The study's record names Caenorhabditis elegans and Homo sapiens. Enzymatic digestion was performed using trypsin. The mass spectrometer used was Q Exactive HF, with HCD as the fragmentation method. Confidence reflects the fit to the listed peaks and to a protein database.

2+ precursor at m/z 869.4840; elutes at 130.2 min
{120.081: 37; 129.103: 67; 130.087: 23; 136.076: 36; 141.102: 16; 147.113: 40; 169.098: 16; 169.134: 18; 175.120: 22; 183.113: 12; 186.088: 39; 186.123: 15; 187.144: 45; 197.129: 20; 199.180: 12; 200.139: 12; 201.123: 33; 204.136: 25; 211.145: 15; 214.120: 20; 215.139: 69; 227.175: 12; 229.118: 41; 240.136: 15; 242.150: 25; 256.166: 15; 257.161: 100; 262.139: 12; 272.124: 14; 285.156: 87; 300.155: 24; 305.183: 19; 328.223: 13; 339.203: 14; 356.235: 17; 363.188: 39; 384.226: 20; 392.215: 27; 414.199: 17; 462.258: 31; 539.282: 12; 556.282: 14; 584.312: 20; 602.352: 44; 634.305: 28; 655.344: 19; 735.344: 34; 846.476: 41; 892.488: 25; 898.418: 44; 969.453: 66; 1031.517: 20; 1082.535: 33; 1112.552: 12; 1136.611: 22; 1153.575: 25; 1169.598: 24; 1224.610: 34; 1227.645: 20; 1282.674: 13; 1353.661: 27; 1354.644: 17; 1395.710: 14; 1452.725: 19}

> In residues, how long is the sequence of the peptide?
Its length is 16 residues.

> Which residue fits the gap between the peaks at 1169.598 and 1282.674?
A difference of 113.076 is observed; it matches leucine or isoleucine (L/I), residue mass 113.084.

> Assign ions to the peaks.
imm F = 120.081, y(1)-18 = 129.103, y(1)-17 = 130.087, y(1) = 147.113, y(2)-18 = 186.123, a(2) = 187.144, b(2)-18 = 197.129, y(2) = 204.136, b(2) = 215.139, y(3) = 305.183, b(3) = 328.223, y(4) = 392.215, y(6) = 602.352, y(8) = 846.476, b(8) = 892.488, b(10) = 1136.611, y(11) = 1169.598, y(12) = 1282.674

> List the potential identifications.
{"TLIQLGHEPFPLSTGK": 0.99}

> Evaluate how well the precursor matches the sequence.
Error in ppm: +4.2 (calculated m/z 869.4803).

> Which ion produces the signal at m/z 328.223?
What appears at m/z 328.223 is b(3), namely the first 3 residues (TLI), charge 1+.